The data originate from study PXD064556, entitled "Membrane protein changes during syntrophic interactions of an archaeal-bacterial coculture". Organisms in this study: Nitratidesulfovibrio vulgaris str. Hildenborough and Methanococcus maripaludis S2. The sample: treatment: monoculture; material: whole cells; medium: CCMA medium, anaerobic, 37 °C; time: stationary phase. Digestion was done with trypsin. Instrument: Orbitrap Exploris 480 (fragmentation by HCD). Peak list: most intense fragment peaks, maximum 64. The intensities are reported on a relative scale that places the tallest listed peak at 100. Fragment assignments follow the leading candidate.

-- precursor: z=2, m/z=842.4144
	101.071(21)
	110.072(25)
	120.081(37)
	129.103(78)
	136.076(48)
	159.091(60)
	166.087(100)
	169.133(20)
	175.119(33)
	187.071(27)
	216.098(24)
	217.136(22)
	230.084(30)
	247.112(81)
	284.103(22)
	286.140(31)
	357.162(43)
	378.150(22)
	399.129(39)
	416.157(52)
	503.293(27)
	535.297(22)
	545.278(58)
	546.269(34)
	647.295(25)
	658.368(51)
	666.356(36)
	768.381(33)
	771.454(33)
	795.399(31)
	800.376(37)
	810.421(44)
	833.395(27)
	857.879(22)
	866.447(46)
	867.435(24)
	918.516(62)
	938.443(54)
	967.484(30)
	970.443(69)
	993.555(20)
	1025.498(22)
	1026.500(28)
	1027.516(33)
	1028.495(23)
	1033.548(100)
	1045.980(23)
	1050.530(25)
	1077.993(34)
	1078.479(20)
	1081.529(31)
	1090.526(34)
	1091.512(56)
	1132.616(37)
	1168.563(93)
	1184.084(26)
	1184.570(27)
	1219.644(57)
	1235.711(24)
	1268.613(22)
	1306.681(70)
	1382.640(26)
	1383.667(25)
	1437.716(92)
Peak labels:
175.119 y1
545.278 y4
658.368 y5
771.454 y6
918.516 y7
1033.548 y8
1132.616 y9
1219.644 y10
1306.681 y11
1437.716 y12
247.112 b2
378.150 b3
810.421 prec-CH4SO²⁺
101.071 imm Q
120.081 imm F
Proposed peptide: VM[Oxidation]MSSVDFIINQQR, confident
PTMs: oxidation on M2
Molecular formula: C71H118N20O23S2
Calculated mass: 1682.8120 Da
Mass error: +1.3 ppm
Matched intensity: 31%
Bond coverage: 10 of 13
Taxon: Methanococcus maripaludis
Precursor neutral mass: 1682.814 Da
Residues the ladder does not order: V1-M2, N11-Q13